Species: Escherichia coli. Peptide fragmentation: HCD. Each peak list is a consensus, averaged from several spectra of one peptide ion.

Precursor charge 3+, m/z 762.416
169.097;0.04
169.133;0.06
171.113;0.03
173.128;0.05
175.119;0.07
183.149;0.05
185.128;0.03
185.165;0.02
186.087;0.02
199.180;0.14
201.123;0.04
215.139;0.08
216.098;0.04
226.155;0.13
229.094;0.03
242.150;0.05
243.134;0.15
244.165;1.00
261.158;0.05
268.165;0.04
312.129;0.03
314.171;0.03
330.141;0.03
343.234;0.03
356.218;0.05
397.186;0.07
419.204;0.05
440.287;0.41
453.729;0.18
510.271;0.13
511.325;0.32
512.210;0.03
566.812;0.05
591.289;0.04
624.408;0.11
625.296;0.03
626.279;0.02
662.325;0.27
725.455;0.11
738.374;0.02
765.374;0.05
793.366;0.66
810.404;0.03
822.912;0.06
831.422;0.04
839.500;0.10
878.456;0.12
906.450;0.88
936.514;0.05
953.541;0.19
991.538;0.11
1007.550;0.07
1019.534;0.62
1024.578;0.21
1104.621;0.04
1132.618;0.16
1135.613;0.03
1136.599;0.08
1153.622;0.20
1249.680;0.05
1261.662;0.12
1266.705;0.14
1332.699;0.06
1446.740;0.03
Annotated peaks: 244.165 y2 +PK | 343.234 y3 +V | 440.287 y4 +P | 511.325 y5 +A | 624.408 y6 +I | 725.455 y7 +T | 839.500 y8 +N | 953.541 y9 +N | 1024.578 y10 +A | 1153.622 y11 +E | 1266.705 y12 +L | 991.538 y19^2+ | 419.204 b3 +RFD | 591.289 b5 +TA | 662.325 b6 +A | 793.366 b7 +M | 397.186 b7^2+ | 906.450 b8 +L | 453.729 b8^2+ | 1019.534 b9 +I | 510.271 b9^2+ | 1132.618 b10 +L | 566.812 b10^2+ | 1261.662 b11 +E | 1332.699 b12 +A | 1446.740 b13 +N | 831.422 b15^2+ +NT | 226.155 y2-18 | 936.514 y9-17 | 1007.550 y10-17 | 1135.613 y11-18 | 1136.599 y11-17 | 1249.680 y12-17 | 822.912 b15-17^2+ | 765.374 a7 | 878.456 a8 | 1104.621 a10 | 169.097 internal AP | 185.128 internal IA | 186.087 internal AN | 215.139 internal TI | 216.098 internal NT | 229.094 internal NN | 243.134 internal LE | 268.165 internal APV | 312.129 internal NNT-18 | 314.171 internal LEA | 330.141 internal NNT | 356.218 internal ILE
Assignment: RFDTAAMLILEANNTIAPVPK, secure, 99%
Chemical formula: C102H169N27O30S
Bond coverage: 17 of 20
From protein: Probable L,D-transpeptidase YnhG (ynhG, P76193)
Residues: 57-77
Organism: Escherichia coli